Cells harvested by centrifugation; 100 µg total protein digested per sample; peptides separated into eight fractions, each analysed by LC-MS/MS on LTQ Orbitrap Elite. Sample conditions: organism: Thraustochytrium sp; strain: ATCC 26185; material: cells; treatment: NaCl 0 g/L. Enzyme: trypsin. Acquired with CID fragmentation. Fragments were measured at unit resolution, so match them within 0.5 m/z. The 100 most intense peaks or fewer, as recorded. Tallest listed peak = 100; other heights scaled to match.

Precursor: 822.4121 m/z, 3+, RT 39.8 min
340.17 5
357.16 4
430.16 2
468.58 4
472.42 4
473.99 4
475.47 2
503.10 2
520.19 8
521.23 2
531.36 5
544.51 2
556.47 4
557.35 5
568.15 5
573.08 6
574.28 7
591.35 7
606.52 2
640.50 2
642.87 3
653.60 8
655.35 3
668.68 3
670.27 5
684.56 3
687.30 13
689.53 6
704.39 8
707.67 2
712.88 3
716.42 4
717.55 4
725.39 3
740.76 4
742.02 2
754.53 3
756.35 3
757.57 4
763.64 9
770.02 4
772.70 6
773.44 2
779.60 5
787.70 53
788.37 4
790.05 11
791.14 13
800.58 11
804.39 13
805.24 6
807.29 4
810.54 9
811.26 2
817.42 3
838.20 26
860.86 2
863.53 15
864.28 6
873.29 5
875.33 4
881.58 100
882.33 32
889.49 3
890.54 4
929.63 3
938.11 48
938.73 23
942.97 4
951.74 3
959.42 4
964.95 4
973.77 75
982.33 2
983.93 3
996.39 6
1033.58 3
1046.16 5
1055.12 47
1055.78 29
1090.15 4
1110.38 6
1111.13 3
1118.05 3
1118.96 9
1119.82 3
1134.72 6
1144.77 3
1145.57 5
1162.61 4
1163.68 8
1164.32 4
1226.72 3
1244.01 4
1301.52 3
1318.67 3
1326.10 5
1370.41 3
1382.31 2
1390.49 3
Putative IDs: {"NNQYAISTPVQDQFRGDGIVSR": 0.99}
Modifications: none
Chemical formula: C105H165N33O36
Precursor mass error: +2.0 ppm
Share of listed intensity explained: 49%
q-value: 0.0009
Neutral mass: 2464.214 Da
Explained peaks:
  881.58 y_16²⁺
  973.77 y_18²⁺
  787.70 y_14²⁺
  938.11 y_17²⁺
  1055.12 y_19²⁺
  838.20 y_15²⁺
  791.14 b_7
  687.30 b_6-NH3
  1118.96 y_20²⁺
  704.39 b_6
  520.19 b_4
  591.35 b_5
  1134.72 y_10
  531.36 y_5
  357.16 b_3
  521.23 b_4 isotope